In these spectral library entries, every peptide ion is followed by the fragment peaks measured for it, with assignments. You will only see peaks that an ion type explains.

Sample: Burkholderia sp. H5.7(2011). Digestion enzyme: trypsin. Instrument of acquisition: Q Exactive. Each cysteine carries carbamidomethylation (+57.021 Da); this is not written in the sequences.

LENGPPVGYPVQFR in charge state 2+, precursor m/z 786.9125
136.076	9	imm(Y)
175.119	10	y1
243.134	14	b2
531.787	9	y9^2
580.314	100	y10^2
646.366	73	y5
809.423	16	y6
866.445	92	y7
1062.567	77	y9
1159.623	33	y10
1216.628	14	y11
Assignment confidence: secure

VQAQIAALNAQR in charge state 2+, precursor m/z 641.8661
101.071	7	imm(Q)
175.118	10	y1
200.102	25	QA internal
211.107	23	b2-NH3
228.134	66	b2
299.170	20	b3
427.228	7	b4
488.254	8	y4
601.336	8	y5
672.380	30	y6
743.415	98	y7
856.498	53	y8
984.558	36	y9
1055.595	100	y10
Assignment confidence: secure